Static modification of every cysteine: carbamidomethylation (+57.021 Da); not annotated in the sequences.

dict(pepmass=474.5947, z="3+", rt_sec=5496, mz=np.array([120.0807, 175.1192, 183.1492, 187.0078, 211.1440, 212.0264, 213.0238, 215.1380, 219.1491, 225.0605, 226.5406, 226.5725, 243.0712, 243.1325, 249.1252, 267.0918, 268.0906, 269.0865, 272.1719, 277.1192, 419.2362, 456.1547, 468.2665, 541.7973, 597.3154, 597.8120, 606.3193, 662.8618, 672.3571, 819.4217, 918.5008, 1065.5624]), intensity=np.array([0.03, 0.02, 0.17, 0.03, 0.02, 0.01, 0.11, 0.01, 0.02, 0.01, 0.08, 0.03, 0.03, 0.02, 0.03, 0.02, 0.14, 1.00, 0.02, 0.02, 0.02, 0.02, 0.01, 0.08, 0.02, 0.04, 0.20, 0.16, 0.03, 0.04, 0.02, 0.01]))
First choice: PIEFVFNRFPR - 99%
Error: +0.5 ppm; Cleavages seen: 7 of 10; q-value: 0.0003
Fragment ions: imm. F at 120.0807, y1 at 175.1192, a2 at 183.1492, b2 at 211.1440, y2 at 272.1719, y3 at 419.2362, y7++ at 468.2665, y8++ at 541.7973, y9-H2O++ at 597.3154, y9-NH3++ at 597.8120, y9++ at 606.3193, y10++ at 662.8618, y5-NH3 at 672.3571, y6-NH3 at 819.4217, y7-NH3 at 918.5008, y8-NH3 at 1065.5624

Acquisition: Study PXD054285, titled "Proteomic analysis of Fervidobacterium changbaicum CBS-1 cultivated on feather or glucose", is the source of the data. Organism(s): Fervidobacterium changbaicum. Experimental condition: strain: CBS-1; genome: CP026721. The sample was digested using trypsin. Acquisition instrument: Orbitrap Exploris 480.